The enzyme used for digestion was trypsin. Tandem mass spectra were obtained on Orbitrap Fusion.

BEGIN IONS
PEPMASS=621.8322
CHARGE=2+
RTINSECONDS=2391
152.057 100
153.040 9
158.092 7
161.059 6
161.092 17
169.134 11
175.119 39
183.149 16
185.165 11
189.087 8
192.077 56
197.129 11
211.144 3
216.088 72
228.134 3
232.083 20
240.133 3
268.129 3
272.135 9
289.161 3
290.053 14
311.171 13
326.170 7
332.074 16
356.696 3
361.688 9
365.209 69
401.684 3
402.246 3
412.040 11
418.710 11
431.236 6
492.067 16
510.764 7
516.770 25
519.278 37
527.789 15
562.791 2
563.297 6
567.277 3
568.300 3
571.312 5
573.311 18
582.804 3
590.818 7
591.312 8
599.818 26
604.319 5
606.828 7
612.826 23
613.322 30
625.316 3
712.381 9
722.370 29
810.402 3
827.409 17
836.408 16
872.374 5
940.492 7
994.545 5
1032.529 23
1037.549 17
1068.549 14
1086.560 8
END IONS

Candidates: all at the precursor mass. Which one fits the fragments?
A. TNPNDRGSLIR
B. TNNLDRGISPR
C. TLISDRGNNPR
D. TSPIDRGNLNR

D, sequence TSPIDRGNLNR. The counts of b and y ions that match are 3 for A, 3 for B, 3 for C and 9 for D.

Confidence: 0.99
Matched peaks: 158.09 y1-NH3; 161.09 a2; 175.12 y1; 189.09 b2; 268.13 b3-H2O; 272.14 y2-NH3; 289.16 y2; 326.17 internal PID; 356.70 y6-NH3++; 365.21 y6++; 402.25 y3; 519.28 y9-NH3++; 527.79 y9++; 562.79 y10-NH3++; 571.31 y10++; 573.31 y5; 612.83 p-H2O++; 613.32 p-NH3++; 712.38 y6-NH3; 827.41 y7-NH3; 940.49 y8-NH3; 1037.55 y9-NH3; 1068.55 b10